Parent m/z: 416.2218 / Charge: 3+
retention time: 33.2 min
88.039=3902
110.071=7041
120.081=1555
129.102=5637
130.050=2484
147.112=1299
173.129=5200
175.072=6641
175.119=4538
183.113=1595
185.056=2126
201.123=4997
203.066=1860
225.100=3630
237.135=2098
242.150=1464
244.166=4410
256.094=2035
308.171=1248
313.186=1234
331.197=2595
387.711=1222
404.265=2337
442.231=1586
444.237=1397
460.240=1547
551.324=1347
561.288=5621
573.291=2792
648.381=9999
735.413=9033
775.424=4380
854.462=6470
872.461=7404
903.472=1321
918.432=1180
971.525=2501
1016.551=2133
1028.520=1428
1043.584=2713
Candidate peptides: {"TVKDELTESPK": 0.99}
Elemental formula: C53H91N13O21
Monoisotopic mass: 1245.6452 Da
Intensity explained: 34%
Bond coverage: 8 of 10
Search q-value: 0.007
Protein match: SERPINE1 mRNA-binding protein 1 (SERBP1, Q8NC51)
Location: 226-236
Organism: Homo sapiens
Stretches of unproven order: T1-V2, D4-E5
Peak assignments:
m/z 88.039: imm(D)
m/z 129.102: y1-H2O
m/z 147.112: y1
m/z 173.129: a2
m/z 183.113: b2-H2O
m/z 201.123: b2
m/z 244.166: y2
m/z 313.186: y3-H2O
m/z 331.197: y3
m/z 442.231: y4-H2O
m/z 460.240: y4
m/z 561.288: y5
m/z 573.291: b5
m/z 918.432: y8
m/z 1028.520: y9-H2O

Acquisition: Sample source (organism): Homo sapiens. Experimental condition: extract: MHC class I immunoprecipitated peptides. Enzyme field: none; sample not digested. Note that the instrument was orbitrap.